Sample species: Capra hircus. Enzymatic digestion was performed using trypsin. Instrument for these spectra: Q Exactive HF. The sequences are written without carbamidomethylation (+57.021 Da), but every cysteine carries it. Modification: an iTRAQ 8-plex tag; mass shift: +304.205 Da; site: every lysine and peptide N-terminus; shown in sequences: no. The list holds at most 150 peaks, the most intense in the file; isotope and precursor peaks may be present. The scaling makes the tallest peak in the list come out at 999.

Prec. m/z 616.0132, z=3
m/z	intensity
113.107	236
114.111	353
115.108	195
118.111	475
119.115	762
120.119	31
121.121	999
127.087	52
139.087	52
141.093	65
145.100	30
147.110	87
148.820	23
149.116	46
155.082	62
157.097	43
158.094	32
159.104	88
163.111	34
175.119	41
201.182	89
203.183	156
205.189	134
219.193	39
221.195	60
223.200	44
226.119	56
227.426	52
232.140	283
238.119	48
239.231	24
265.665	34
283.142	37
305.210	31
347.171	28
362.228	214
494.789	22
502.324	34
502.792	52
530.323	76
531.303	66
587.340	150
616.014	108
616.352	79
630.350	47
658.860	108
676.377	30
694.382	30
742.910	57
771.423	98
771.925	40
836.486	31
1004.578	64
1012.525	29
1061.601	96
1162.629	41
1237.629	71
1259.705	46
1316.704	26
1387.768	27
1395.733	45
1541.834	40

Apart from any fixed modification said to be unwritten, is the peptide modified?
No, none to report.

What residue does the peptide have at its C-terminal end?
It is arginine (R).

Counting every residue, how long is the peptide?
Its length is 14 residues.

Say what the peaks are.
121.121 reporter ion, 119.115 reporter ion, 118.111 reporter ion, 114.111 reporter ion, 232.140 y2, 113.107 reporter ion, 362.228 b1, 115.108 reporter ion, 587.340 b4, 616.014 parent 3+, 658.860 y11 2+, 1061.601 y8, 616.352 parent 3+ M+1, 530.323 b3, 531.303 y8 2+, 1004.578 y7, 155.082 GP internal, 742.910 y13 2+, 226.119 PAG internal, 127.087 GP-CO internal, 502.792 y7 2+, 630.350 y10 2+, 1259.705 y10, 1162.629 y9, 175.119 y1, 283.142 GPAG internal, 502.324 a3, 158.094 y1-NH3, 305.210 intact tag, 836.486 y5, 120.119 reporter ion, 694.382 y12 2+, 347.171 y3, 1387.768 y12, 1316.704 y11

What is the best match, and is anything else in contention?
GPAGPTGPAGKDGR
Posterior probability: 0.99

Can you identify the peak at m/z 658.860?
You are looking at y11 2+ at m/z 658.860, which corresponds to the last 11 residues (GPTGPAGKDGR), charge 2+.

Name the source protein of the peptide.
Collagen type I alpha 2 chain (COL1A2, A0A452G3V6), residues 816 to 829; number of other genes with the same peptide: 6.